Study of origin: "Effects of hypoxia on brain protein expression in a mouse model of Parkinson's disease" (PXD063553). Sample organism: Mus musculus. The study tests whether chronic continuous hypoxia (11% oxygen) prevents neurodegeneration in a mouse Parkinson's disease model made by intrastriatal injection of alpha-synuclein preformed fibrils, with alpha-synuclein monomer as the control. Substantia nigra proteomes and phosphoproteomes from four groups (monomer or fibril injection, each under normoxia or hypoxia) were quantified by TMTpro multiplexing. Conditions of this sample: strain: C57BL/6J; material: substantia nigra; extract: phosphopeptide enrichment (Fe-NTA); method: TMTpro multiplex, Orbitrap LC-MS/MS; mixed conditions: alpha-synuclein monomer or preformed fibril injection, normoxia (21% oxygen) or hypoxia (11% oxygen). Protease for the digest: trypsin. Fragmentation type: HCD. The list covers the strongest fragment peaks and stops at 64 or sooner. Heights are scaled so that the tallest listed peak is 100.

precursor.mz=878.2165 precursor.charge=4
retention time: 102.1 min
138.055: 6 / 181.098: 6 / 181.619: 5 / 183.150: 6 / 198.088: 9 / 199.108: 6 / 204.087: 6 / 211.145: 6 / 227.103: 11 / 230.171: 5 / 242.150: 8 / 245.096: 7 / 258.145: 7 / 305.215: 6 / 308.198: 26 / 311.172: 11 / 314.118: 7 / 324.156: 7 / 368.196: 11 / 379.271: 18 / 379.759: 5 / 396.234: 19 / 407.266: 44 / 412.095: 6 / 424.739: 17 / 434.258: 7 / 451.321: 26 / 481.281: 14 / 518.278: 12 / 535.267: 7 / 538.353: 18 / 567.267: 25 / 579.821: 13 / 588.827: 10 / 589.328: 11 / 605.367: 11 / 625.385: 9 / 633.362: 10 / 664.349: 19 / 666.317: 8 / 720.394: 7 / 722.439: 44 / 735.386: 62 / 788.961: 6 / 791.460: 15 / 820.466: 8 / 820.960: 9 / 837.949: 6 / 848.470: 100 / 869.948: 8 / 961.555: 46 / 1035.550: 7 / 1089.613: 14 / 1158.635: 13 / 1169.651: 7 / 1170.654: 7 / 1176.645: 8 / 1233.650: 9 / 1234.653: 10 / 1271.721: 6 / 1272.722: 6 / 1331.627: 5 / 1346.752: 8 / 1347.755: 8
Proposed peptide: (tmtpro)-ETEALLQSIGISPEPPLVPTPM(ox)S(ph)PSSK(tmtpro) (0.99)
PTMs: a TMTpro tag on the N-terminus, oxidation on M22, phosphorylation on S23 and a TMTpro tag on K27; Formula: C140[13C]14H256N31[15N]4O52PS; Precursor error: +2.7 ppm; From protein: Cytoplasmic dynein 1 intermediate chain 1 (Dync1i1, O88485); Protein positions: 58-84; Measured neutral mass: 3508.837 Da; Residues whose order the peaks leave open: T2-E3, I9-G10, I11-V18, P19-T20, P21-S23
Peak labels: y1 +K(tmtpro) (451.321) | y2 +S (538.353) | y3 +S (625.385) | y4 +P (722.439) | y7^2+ +PM(ox)S(ph) (567.267) | y9 +PT (1331.627) | y9^2+ (666.317) | b1 +(tmtpro)-E (434.258) | b3 +TE (664.349) | b4 +A (735.386) | b5 +L (848.470) | b6 +L (961.555) | b7 +Q (1089.613) | b8 +S (1176.645) | b10 +IG (1346.752) | y5-98 (791.460) | y5-98^2+ (396.234) | y7-98 (1035.550) | y7-98^2+ (518.278) | y7-64^2+ (535.267) | y9-98 (1233.650) | y13-98^2+ (820.466) | b8-18 (1158.635) | b9-18 (1271.721) | int(PT-18) (181.098) | int(PL-28) (183.150) | int(PT) (199.108) | int(PL) (211.145) | int(PE) (227.103) | int(LQ) (242.150) | int(PM(ox)) (245.096) | int(SIG) (258.145) | int(PPL) (308.198) | int(PEP) (324.156) | int(PPLV) (407.266) | int(PM(ox)S(ph)) (412.095) | int(PPLVPT) (605.367) | int(PEPPLV) (633.362) | cleaved tag (305.215) | y9-98 iso1 (1234.653) | b9-18 iso1 (1272.722) | b10 iso1 (1347.755)